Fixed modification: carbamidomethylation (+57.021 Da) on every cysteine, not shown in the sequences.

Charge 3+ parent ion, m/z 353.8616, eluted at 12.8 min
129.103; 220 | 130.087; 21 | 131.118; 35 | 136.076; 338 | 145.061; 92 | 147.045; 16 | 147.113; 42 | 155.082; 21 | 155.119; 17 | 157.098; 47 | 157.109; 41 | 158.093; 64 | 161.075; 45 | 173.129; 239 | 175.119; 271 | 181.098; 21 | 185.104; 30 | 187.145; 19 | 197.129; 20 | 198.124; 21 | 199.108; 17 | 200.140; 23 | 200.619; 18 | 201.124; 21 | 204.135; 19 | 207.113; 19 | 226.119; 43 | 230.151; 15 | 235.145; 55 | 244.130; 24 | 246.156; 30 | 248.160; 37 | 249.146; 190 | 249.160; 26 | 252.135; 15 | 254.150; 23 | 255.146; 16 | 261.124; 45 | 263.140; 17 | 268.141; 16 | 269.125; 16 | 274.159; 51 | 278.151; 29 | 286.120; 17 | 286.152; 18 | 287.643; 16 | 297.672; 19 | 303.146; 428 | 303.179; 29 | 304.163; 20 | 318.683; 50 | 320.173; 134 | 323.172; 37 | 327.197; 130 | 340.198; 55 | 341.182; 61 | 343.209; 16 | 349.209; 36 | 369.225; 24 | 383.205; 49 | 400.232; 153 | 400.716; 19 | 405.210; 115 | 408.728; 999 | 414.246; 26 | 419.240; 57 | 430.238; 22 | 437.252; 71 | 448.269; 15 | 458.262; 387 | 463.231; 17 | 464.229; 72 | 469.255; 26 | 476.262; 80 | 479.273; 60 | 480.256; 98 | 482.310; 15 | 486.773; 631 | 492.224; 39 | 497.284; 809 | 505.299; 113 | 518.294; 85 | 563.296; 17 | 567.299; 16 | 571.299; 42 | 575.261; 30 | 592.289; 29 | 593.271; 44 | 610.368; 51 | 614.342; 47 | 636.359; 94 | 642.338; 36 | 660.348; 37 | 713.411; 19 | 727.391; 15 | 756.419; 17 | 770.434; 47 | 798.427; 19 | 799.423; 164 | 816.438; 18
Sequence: SGVYRPPGAR (very strong)
Mass error: +0.8 ppm
Bonds covered: 9 of 9
Protein: Protein CDV3 homolog (CDV3, Q9UKY7)
Organism: Homo sapiens
Neutral mass: 1058.563 Da
Order not fixed by the main ion series: none
Peaks accounted for: 408.728 = y7^2+; 497.284 = y5; 486.773 = y9^2+; 458.262 = y8^2+; 136.076 = immonium Y; 175.119 = y1; 129.103 = internal GV-CO; 249.146 = y5^2+; 799.423 = y7-NH3; 400.232 = y4; 320.173 = internal YR; 327.197 = y6^2+; 480.256 = y5-NH3; 636.359 = y6-NH3; 145.061 = b2; 476.262 = internal GVYR; 158.093 = y1-NH3; 419.240 = internal VYR; 235.145 = internal VY-CO; 318.683 = y6-NH3^2+; 383.205 = y4-NH3; 157.098 = internal GV; 226.119 = b3-H2O; 157.109 = y1-H2O; 660.348 = b6; 323.172 = internal PPGA; 642.338 = b6-H2O; 246.156 = y2; 303.179 = y3; 244.130 = b3; 155.082 = internal PG; 286.152 = y3-NH3; 200.619 = y4^2+; 263.140 = internal VY; 563.296 = b5; 252.135 = internal PPG

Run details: In terms of species, the sample is from Homo sapiens. Method used for fragmentation: HCD.